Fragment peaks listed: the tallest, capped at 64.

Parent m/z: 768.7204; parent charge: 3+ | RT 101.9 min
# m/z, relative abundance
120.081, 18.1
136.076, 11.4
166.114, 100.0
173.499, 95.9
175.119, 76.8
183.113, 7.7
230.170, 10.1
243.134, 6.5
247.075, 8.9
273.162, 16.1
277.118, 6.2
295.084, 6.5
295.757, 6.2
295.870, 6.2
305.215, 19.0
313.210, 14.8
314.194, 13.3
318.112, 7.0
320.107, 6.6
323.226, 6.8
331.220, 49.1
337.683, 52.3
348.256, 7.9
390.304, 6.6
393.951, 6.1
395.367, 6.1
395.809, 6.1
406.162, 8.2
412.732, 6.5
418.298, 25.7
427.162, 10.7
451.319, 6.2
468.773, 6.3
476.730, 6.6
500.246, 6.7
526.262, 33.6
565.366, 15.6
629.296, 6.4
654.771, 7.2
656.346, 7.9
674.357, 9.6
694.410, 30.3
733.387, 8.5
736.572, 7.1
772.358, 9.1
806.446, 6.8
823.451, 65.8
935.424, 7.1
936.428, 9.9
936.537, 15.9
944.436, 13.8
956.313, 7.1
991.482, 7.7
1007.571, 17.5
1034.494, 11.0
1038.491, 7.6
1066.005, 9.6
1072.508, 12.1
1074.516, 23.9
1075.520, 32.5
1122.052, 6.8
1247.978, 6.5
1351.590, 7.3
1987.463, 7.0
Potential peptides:
- [+304.2071]-LFEELAMDVYDEVDRR, 99%
Modifications: a TMTpro tag on the N-terminus
Molecular formula: C95[13C]7H159N23[15N]2O33S
Precursor error: -1.5 ppm
Share of listed intensity explained: 64%
Cleavages seen: 12 of 15
Fragment matches:
- y1+, 175.119
- y2+, 331.220
- y2++, 166.114
- y4++, 273.162
- y5+, 674.357
- y5++, 337.683
- y7++, 476.730
- y8++, 526.262
- b1+, 418.298
- b2+, 565.366
- b3+, 694.410
- b4+, 823.451
- b5+, 936.537
- b6+, 1007.571
- y2-H2O+, 313.210
- y2-NH3+, 314.194
- y5-H2O+, 656.346
- y6-NH3+, 772.358
- y7-NH3+, 935.424
- y8-NH3+, 1034.494
- y11-NH3+, 1351.590
- a1+, 390.304
- internal EL, 243.134
- internal MD, 247.075
- internal FE, 277.118
- internal AMD, 318.112
- internal FEE, 406.162
- internal EVDR, 500.246
- imm. F, 120.081
- imm. Y, 136.076
- whole tag, 305.215

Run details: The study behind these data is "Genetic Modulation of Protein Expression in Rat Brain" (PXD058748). Sample organism: Rattus norvegicus. Digestion enzyme: trypsin. Acquisition details: instrument Orbitrap Fusion, fragmentation HCD.